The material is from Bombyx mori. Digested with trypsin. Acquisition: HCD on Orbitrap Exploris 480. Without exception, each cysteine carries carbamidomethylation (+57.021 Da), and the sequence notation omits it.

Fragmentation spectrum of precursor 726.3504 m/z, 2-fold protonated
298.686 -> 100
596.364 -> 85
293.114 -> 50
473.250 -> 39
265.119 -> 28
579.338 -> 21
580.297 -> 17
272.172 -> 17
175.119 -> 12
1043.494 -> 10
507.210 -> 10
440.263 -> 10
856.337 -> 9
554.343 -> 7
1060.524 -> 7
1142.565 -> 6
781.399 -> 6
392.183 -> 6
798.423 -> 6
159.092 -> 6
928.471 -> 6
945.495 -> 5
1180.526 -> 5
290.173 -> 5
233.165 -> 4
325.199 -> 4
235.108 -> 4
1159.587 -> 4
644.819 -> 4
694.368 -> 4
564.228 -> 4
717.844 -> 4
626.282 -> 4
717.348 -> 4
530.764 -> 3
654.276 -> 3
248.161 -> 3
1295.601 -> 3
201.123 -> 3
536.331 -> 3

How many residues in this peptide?
It contains 12 residues.

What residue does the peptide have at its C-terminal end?
Arginine, symbol R.

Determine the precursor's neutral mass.
Neutral mass = 2 × (m/z − 1.00728) = 1450.686 Da.

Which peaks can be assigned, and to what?
596.36 is y5, 293.11 is b2, 473.25 is y8^2, 265.12 is a2, 579.34 is y5-17, 580.30 is y10^2, 272.17 is y2, 175.12 is y1, 1043.49 is y9-17, 507.21 is b4, 856.34 is b7, 1060.52 is y9, 1142.57 is y10-17, 781.40 is y7-17, 392.18 is b3, 798.42 is y7, 928.47 is y8-17, 945.50 is y8, 1180.53 is b10, 325.20 is int(PAR), 235.11 is int(FS), 1159.59 is y10, 644.82 is y11^2, 694.37 is y6-17, 717.84 is prec-17^2, 626.28 is a5, 717.35 is prec-18^2, 530.76 is y9^2, 654.28 is b5

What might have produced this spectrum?
YEVDFSDPARPR [secure]

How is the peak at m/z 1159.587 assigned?
The ion y10 accounts for m/z 1159.587: the last 10 residues (VDFSDPARPR), charge 1+.

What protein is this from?
Cytosolic beta-glucosidase (A0A8R2GBU8), residues 455 to 466; the same sequence is also encoded elsewhere (other genes: 1).

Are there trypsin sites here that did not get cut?
No.

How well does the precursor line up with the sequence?
Since the calculated m/z is 726.3493, the error works out to +1.5 ppm.